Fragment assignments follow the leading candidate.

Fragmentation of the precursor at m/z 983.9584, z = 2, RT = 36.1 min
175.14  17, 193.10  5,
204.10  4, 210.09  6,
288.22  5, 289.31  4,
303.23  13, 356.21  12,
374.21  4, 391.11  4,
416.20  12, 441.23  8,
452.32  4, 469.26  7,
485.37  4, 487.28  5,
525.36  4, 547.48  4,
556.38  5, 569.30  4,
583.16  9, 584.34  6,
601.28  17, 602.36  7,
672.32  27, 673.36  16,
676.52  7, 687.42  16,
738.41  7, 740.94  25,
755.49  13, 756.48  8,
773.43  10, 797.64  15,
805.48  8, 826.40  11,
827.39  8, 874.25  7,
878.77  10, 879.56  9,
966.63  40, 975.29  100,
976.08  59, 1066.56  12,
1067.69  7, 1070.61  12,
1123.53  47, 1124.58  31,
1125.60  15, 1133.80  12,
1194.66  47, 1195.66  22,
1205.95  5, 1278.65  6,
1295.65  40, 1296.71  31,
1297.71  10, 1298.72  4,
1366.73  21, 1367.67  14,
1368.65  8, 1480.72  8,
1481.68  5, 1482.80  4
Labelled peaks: 175.14 -> y1 | 193.10 -> b2-H2O | 303.23 -> y2 | 356.21 -> b3-H2O | 374.21 -> b3 | 416.20 -> y3 | 469.26 -> b4-H2O | 487.28 -> b4 | 547.48 -> y4 | 583.16 -> b5-H2O | 601.28 -> b5 | 602.36 -> b5 13C | 672.32 -> b6 | 676.52 -> y5 | 740.94 -> y13++ | 755.49 -> b7-H2O | 773.43 -> b7 | 797.64 -> y14++ | 805.48 -> y6 | 826.40 -> b8-H2O | 975.29 -> precursor-H2O++ | 1066.56 -> y8 | 1067.69 -> y8 13C | 1123.53 -> y9 | 1124.58 -> y9 13C | 1194.66 -> y10 | 1195.66 -> y10 13C | 1278.65 -> y11-NH3 | 1295.65 -> y11 | 1296.71 -> y11 13C | 1366.73 -> y12 | 1367.67 -> y12 13C | 1480.72 -> y13 | 1481.68 -> y13 13C
Peptide: GH(+15.99)YLNATAGTC(+57.02)EEMIKR
Match probability: 35%
Competing matches: GH(+15.99)YLNATAGTC(+57.02)EEMLKR, 35%; something unlisted, 30%

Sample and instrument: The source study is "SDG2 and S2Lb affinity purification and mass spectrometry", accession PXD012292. Derived from Arabidopsis thaliana. Conditions of this sample: material: seedlings; time: 10 days old. Proteins were proteolysed with trypsin. Spectrometer: Orbitrap Fusion. Fragment masses are of low resolution, good to about 0.5 m/z.